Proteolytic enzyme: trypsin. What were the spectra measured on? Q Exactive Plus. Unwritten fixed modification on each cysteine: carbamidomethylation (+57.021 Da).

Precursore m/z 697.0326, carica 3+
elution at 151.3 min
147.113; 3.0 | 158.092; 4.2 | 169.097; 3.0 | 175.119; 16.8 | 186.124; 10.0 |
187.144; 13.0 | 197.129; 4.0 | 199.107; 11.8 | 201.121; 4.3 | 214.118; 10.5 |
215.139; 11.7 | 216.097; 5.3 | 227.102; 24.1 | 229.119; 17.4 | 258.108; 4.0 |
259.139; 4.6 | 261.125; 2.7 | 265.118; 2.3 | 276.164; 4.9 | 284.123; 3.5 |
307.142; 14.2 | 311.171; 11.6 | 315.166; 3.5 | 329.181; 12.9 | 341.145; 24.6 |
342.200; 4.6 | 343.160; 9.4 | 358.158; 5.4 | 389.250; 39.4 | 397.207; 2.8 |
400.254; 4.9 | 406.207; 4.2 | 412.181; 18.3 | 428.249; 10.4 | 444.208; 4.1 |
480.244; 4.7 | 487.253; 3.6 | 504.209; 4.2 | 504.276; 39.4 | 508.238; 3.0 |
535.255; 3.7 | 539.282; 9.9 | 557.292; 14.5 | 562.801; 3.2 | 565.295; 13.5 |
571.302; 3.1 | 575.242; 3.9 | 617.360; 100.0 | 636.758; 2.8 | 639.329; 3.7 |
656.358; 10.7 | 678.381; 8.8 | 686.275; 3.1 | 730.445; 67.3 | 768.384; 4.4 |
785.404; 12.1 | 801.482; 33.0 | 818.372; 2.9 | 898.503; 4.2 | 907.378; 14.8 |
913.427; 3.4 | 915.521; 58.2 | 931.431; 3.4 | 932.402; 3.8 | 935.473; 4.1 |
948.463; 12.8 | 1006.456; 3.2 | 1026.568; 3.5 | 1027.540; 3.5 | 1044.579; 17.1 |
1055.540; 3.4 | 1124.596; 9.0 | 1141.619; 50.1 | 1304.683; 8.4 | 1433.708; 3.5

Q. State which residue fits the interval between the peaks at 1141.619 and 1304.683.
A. The spacing comes out at 163.064. That corresponds to tyrosine (Y), residue mass 163.063.

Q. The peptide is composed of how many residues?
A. 18 amino acid residues.

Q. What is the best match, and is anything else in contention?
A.
* LTNVEVEYPENAILDLTR - confident, 99%

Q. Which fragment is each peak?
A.
175.119 → y1
276.164 → y2
389.250 → y3
504.276 → y4
617.360 → y5
730.445 → y6
801.482 → y7
915.521 → y8
1141.619 → y10
1304.683 → y11
215.139 → b2
329.181 → b3
428.249 → b4
557.292 → b5
656.358 → b6
785.404 → b7
948.463 → b8
158.092 → y1-NH3
259.139 → y2-NH3
186.124 → y3-H2O++
487.253 → y4-NH3
898.503 → y8-NH3
1027.540 → y9-NH3
1124.596 → y10-NH3
562.801 → y10-NH3++
197.129 → b2-H2O
311.171 → b3-H2O
539.282 → b5-H2O
639.329 → b6-NH3
768.384 → b7-NH3
931.431 → b8-NH3
187.144 → a2
400.254 → a4
199.107 → int PE-CO
201.121 → int VE-CO
214.118 → int NV
216.097 → int TN
227.102 → int PE
229.119 → int VE
261.125 → int YP
315.166 → int TNV
341.145 → int PEN
342.200 → int ILD
343.160 → int NVE
358.158 → int EVE
412.181 → int PENA
444.208 → int TNVE
504.209 → int YPEN